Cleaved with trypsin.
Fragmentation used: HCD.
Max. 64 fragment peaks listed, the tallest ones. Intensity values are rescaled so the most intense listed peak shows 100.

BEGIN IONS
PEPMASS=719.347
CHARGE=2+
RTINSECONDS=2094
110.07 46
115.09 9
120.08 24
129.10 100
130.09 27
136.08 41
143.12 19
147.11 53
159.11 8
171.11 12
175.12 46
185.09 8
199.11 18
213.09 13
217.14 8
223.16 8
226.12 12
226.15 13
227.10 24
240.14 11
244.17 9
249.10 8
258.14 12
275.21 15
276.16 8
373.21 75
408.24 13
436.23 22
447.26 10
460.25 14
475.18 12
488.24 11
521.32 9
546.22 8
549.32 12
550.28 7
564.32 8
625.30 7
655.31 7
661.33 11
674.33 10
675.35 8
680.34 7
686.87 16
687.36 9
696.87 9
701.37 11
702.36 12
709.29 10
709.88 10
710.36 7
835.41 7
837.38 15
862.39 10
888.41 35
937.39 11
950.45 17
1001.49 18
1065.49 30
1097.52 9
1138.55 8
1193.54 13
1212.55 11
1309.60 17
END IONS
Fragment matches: 147.11 y1 +K, 276.16 y2 +Q[Deamidated], 373.21 y3 +P, 835.41 y7, 1097.52 y9 +FD, 1212.55 y10 +D, 1309.60 y11 +P, 655.31 y11++, 226.15 b2 +KP, 837.38 b7, 950.45 b8 +I, 1065.49 b9 +D, 129.10 y1-H2O, 130.09 y1-NH3, 258.14 y2-H2O, 475.18 int(PDFD), 546.22 int(PDFDA), 709.29 int(PDFDAY), 120.08 imm(F), 136.08 imm(Y)
Ranked matches:
1) KPDFDAYIDPQ[Deamidated]K | almost certain
Formula: C66H96N14O22
Share of listed intensity explained: 46%
Bond coverage: 9 of 11
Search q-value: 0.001
Measured neutral mass: 1436.679 Da